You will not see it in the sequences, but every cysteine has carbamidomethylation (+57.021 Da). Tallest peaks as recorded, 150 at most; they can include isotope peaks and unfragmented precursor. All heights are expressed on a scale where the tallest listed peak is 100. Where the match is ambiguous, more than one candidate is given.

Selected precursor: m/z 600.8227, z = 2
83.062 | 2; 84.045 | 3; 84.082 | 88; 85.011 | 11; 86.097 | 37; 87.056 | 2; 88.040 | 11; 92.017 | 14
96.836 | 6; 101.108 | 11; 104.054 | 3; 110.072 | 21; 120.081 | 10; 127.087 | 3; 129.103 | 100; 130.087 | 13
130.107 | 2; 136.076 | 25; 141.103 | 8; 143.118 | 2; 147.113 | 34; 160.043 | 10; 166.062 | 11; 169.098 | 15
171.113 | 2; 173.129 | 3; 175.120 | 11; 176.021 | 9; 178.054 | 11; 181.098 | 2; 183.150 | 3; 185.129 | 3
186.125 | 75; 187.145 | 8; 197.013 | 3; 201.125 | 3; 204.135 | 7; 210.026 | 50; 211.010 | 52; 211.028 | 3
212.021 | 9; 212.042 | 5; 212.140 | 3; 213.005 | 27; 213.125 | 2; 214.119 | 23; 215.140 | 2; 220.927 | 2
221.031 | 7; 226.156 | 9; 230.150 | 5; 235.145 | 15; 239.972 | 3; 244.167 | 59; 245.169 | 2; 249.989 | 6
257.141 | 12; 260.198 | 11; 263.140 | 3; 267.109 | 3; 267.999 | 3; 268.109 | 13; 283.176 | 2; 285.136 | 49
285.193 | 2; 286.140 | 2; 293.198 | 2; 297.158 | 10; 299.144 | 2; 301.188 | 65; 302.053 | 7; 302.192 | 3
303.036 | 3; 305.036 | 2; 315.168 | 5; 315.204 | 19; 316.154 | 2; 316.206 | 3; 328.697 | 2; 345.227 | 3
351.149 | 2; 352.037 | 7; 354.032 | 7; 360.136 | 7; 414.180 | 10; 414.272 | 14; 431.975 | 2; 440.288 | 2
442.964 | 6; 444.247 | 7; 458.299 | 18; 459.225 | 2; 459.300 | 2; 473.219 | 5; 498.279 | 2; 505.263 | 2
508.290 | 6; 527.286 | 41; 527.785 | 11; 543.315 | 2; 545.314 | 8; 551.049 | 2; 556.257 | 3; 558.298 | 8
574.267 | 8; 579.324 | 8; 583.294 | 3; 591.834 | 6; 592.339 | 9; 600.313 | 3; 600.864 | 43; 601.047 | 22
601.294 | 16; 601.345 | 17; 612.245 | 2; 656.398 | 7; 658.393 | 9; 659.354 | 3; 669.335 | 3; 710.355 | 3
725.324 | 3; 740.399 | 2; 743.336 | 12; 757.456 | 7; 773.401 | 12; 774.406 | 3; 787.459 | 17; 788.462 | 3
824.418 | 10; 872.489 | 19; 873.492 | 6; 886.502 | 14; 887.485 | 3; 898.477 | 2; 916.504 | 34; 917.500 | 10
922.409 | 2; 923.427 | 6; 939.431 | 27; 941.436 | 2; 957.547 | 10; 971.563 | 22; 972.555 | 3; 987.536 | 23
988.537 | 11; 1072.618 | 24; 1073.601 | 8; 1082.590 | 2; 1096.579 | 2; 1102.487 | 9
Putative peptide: NVTINNMLPGK (confidence 99%)
Mods: none; Explained intensity: 33%; Cleavages seen: 9 of 10; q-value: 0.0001; Residues the ladder does not order: N1-V2
Annotated peaks:
imm(K-17) 84.082
imm(L/I) 86.097
a1 87.056
imm(K) 101.108
imm(M) 104.054
y1-18 129.103
y1-17 130.087
y1-18 iso1 130.107
y1 147.113
a2 186.125
y2 204.135
b2 214.119
y3-18 283.176
b3-18 297.158
y3 301.188
y3 iso1 302.192
b3 315.168
internal NNM 360.136
y4 414.272
internal INNM 473.219
y5 545.314
y6 659.354
y7 773.401
y7 iso1 774.406
y9 987.536
y9 iso1 988.537
Likely interfering peptide: KTVDVLMVAPK, charge 2, m/z 600.85; its peaks: b2 230.150, y2 244.167, y3 315.204, b4 444.247, b5 543.315, b6 656.398, y8 872.489, b9 957.547, y9 971.563, y10 1072.618

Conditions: Protease used: trypsin. The peptides were measured on Q Exactive.